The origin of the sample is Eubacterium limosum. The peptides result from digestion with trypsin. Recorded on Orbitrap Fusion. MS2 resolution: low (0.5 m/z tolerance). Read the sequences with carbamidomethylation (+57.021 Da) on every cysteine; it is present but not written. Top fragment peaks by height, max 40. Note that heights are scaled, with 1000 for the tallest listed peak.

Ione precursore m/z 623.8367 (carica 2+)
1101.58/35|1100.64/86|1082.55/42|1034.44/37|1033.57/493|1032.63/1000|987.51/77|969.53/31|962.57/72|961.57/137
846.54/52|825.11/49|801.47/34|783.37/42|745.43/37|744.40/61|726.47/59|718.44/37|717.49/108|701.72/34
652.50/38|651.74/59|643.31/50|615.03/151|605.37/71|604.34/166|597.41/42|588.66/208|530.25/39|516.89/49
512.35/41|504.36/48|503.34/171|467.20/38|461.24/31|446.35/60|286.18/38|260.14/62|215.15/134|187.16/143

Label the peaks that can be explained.
187.16 = a2, 215.15 = b2, 260.14 = y2, 286.18 = b3, 446.35 = y3, 503.34 = y4, 504.36 = y4 M+1, 512.35 = b5-18, 516.89 = y9^2, 530.25 = b5, 604.34 = y5, 605.37 = y5 M+1, 615.03 = precursor-18^2, 643.31 = b6, 717.49 = y6, 718.44 = y6 M+1, 726.47 = b7-18, 744.40 = b7, 745.43 = b7 M+1, 783.37 = b8-18, 801.47 = b8, 846.54 = y7, 961.57 = y8, 962.57 = y8 M+1, 969.53 = b9-18, 987.51 = b9, 1032.63 = y9, 1033.57 = y9 M+1, 1082.55 = b10-18, 1100.64 = b10, 1101.58 = b10 M+1

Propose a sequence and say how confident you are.
TIADELTGWIK (almost certain)

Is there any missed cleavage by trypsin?
Missed cleavages: none.